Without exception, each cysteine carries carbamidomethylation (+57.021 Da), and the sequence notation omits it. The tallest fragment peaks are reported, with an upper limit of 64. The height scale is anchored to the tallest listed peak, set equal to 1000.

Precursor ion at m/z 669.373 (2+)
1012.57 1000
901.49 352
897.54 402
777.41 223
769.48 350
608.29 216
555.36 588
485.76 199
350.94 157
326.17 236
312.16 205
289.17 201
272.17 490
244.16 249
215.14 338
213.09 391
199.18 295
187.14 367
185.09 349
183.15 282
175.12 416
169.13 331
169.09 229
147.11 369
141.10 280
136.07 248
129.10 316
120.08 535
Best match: DPLDQTIGLIPR
Assignment confidence: 0.99
Chemical formula: C59H100N16O19 | Explained intensity: 51% | Bond coverage: 7 of 11 | Neutral mass: 1336.731 Da | Residues whose order the peaks leave open: D1-P2, T6-I7, G8-I10
Fragment annotation:
- y1, 175.12
- y2, 272.17
- y5, 555.36
- y7, 769.48
- y8, 897.54
- y9, 1012.57
- b2, 213.09
- b3, 326.17
- a2, 185.09
- internal TI-CO, 187.14
- internal TI, 215.14

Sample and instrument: Digestion protease: trypsin. Run on Orbitrap Exploris 480, fragmented with HCD.